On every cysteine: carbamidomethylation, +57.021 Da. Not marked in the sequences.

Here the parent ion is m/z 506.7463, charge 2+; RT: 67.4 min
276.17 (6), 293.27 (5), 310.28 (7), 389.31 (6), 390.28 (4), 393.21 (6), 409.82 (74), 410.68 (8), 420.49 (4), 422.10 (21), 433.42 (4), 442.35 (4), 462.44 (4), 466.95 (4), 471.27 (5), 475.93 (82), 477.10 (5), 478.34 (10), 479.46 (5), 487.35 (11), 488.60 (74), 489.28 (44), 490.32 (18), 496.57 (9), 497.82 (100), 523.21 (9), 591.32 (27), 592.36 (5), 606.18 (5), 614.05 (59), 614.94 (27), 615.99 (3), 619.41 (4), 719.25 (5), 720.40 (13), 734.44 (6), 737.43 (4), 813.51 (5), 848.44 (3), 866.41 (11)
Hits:
1. (fo)-TYETTLEK | 85%
2. something unlisted | 15%
PTMs: formylation on the N-terminus
Formula: C44H69N9O18
Calculated monoisotopic mass: 1011.4761 Da
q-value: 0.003
From protein: Albumin (ALB, P02768)
Residues: 376-383
Ion assignments:
497.82,precursor-H2O²⁺
591.32,y5
422.10,b3
490.32,y4
720.40,y6
866.41,b7
523.21,b4
389.31,y3
276.17,y2
719.25,b6-H2O
293.27,b2
592.36,y5 13C
606.18,b5-H2O
737.43,b6
442.35,y7²⁺
848.44,b7-H2O

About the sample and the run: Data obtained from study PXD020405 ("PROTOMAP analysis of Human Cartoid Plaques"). The material is from Homo sapiens. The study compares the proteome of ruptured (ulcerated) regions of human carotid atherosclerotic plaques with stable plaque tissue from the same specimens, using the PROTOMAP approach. Experimental condition: material: carotid atherosclerotic plaque tissue; clinical group: carotid atherosclerosis; method: SDS-PAGE in-gel tryptic digest, label-free LC-MS/MS; fraction: gel band 8. Proteolysis: trypsin. Method used for fragmentation: CID. Low-resolution MS/MS; allow 0.5 m/z on fragment masses.